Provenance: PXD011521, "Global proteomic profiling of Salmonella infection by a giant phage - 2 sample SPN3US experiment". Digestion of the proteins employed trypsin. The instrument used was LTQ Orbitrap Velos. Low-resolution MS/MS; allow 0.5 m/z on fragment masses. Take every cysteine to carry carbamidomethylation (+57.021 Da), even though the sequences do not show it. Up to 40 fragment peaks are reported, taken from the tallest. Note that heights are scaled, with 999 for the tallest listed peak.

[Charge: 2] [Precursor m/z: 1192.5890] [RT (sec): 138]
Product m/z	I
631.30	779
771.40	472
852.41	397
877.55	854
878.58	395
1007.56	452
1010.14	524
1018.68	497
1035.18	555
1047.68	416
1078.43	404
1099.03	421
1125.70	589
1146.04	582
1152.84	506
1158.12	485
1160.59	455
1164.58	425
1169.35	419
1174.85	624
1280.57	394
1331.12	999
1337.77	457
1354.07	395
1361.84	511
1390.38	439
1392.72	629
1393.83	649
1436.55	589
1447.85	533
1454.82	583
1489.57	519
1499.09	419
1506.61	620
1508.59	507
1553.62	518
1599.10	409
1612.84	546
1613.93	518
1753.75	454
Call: QATAAVMVSM[Oxidation]DDTAVFVTVVGQK
Match probability: 0.45
Other possibilities: QATAAVM[Oxidation]VSMDDTAVFVTVVGQK [0.10]
Localization is not certain.
Peak annotations, assuming the first: {"y8": 877.55, "y6": 631.30, "y15": 1612.84, "y15 13C": 1613.93, "b13": 1337.77, "b17": 1753.75, "y10": 1047.68, "y8 13C": 878.58}